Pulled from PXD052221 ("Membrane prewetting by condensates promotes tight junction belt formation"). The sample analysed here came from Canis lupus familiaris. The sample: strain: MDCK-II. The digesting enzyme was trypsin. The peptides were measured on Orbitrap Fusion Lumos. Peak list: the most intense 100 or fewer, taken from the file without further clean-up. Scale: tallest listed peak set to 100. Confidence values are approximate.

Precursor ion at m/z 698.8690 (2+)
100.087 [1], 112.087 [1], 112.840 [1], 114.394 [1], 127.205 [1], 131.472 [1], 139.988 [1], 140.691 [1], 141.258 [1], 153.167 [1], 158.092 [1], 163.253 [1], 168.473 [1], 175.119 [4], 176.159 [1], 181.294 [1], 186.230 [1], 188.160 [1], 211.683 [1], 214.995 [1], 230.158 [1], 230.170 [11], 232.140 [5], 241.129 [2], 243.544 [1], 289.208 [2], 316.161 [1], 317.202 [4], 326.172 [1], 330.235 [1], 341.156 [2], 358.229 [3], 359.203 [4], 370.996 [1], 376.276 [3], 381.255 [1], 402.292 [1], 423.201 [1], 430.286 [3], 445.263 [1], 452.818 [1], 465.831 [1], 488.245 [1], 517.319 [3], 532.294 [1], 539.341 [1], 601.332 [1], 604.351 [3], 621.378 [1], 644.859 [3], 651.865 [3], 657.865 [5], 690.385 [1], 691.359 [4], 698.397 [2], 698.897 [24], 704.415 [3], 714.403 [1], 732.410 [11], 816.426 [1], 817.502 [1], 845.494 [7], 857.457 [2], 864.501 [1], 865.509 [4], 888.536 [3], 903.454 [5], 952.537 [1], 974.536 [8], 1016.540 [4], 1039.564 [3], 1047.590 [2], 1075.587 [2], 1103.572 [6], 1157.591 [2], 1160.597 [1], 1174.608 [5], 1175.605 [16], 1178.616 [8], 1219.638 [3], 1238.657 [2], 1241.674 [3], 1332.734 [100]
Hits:
- (tmt)-SLSSQIETM(ox)R, 99%
Molecular formula: C54[13C]4H102N15[15N]O21S | Calculated monoisotopic mass: 1395.7231 Da | Bond coverage: 9 of 9 | Species: Canis lupus | Stretches of unproven order: none
Matched peaks:
175.119  y_1
423.201  y_3
317.202  b_1
430.286  b_2
517.319  b_3
604.351  b_4
732.410  b_5
845.494  b_6
974.536  b_7
1075.587  b_8
158.092  y_1-NH3
359.203  y_3-CH4SO
488.245  y_4-CH4SO
601.332  y_5-CH4SO
816.426  y_7-CH4SO
903.454  y_8-CH4SO
1016.540  y_9-CH4SO
714.403  b_5-H2O
289.208  a_1
402.292  a_2
704.415  a_5
817.502  a_6
1047.590  a_8
112.087  R-NH3 immonium
230.170  tag ion